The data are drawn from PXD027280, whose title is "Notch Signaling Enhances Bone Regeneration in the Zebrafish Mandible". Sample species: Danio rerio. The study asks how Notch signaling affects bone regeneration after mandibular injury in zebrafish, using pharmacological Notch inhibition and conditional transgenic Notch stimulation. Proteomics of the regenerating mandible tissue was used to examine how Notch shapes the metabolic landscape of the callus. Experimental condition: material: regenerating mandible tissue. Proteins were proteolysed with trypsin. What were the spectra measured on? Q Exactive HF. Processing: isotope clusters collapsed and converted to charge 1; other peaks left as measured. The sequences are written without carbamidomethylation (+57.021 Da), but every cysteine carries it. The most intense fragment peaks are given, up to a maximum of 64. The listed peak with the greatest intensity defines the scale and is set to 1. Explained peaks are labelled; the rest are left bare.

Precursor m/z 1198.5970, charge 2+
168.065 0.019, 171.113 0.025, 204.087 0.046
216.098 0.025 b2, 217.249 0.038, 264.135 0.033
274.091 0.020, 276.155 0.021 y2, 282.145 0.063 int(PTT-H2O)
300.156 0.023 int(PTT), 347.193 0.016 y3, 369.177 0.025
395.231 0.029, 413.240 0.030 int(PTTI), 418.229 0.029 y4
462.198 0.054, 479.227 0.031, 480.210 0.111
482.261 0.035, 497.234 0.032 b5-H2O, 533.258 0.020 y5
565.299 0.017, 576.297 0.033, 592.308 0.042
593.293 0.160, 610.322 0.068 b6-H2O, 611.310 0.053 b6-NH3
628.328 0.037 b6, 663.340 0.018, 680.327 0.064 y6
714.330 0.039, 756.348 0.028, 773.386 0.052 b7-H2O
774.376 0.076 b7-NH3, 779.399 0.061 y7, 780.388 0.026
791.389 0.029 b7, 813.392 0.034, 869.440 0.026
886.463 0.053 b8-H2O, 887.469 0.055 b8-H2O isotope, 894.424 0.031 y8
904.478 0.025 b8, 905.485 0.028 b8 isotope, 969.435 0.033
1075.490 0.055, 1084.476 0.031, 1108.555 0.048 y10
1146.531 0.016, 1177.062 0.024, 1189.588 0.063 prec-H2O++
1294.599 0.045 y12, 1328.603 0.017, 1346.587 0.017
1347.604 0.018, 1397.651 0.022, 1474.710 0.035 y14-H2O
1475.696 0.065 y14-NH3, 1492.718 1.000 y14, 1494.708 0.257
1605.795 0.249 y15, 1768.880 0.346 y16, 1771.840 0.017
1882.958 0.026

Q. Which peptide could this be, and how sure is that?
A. QSPTTIYLPTGETLDVFDAAEK
How sure: 99%

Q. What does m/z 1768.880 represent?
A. The peak at m/z 1768.880 comes from y16, that is, the last 16 residues (YLPTGETLDVFDAAEK), charge 1+.

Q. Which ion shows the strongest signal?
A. At m/z 1492.718: y14, corresponding to the last 14 residues (PTGETLDVFDAAEK), charge 1+.